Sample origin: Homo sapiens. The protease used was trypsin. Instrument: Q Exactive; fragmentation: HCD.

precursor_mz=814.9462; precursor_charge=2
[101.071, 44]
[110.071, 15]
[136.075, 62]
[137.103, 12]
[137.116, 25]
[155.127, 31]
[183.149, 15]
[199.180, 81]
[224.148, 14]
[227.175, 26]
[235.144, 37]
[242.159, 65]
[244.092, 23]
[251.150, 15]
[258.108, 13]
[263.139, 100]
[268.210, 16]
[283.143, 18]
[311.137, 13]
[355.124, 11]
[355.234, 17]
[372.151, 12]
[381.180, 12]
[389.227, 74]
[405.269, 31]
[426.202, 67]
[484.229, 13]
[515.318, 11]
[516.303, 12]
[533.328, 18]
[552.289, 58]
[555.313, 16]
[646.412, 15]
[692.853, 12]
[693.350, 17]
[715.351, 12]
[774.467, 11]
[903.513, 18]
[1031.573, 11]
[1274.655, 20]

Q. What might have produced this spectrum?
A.
1) LIQDQQEQIQHLK(+8.01), 99%

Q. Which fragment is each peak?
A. 101.07 is imm(Q); 110.07 is imm(H); 137.12 is y1-H2O; 155.13 is y1; 199.18 is a2; 227.18 is b2; 268.21 is y2; 355.23 is b3; 372.15 is int QDQ; 405.27 is y3; 515.32 is y4-H2O; 516.30 is y4-NH3; 533.33 is y4; 646.41 is y5; 692.85 is y11-H2O++; 693.35 is y11-NH3++; 774.47 is y6; 903.51 is y7; 1031.57 is y8; 1274.66 is y10

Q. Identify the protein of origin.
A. DNA repair protein RAD50 (RAD50, Q92878), residues 852 to 864.